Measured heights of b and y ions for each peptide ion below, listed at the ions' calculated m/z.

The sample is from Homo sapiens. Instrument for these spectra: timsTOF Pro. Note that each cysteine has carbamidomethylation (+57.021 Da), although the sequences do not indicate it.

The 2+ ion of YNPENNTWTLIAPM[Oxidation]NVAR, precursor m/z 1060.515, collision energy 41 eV
375.166;100 b3
606.303;26 y5
618.252;72 b5
703.356;55 y6
732.295;34 b6
774.393;88 y7
833.342;47 b7
887.477;36 y8
1101.609;55 y10
1287.688;71 y11

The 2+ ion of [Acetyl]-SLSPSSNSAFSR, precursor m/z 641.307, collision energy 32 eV
409.219;100 y3
480.257;52 y4
567.289;95 y5
715.326;56 b7
802.358;76 b8
855.396;75 y8
873.395;51 b9
1039.480;41 y10
1107.495;44 b11

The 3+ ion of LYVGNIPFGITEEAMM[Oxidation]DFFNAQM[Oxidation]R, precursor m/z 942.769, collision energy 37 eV
277.155;40 b2
322.154;100 y2
376.223;69 b3
450.213;79 y3
521.250;63 y4
547.287;76 b5
635.293;63 y5
660.372;77 b6
757.424;23 b7
782.361;98 y6
876.855;68 y14++
929.430;38 y7
1044.457;43 y8
1074.598;38 b10
1083.968;61 y18++
1191.492;54 y9
1393.570;40 y11
1433.731;7 b13

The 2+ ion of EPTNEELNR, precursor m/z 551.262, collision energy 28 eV
289.162;100 y2
402.246;88 y3
531.289;90 y4
660.331;76 y5
774.374;95 y6
875.422;52 y7
972.474;46 y8

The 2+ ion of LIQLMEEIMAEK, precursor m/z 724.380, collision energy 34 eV
227.175;56 b2
276.155;29 y2
347.193;36 y3
355.234;67 b3
468.318;66 b4
478.233;92 y4
591.317;24 y5
599.359;45 b5
720.360;56 y6
728.401;28 b6
849.402;77 y7
857.444;9 b7
970.528;17 b8
980.443;100 y8
1093.527;16 y9
1101.568;47 b9
1221.585;57 y10
1334.669;30 y11

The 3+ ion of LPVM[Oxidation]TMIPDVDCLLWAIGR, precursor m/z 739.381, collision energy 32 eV
602.341;56 y5
689.336;76 b6
715.425;100 y6
802.420;89 b7
988.540;15 y8
1014.500;29 b9
1113.568;16 b10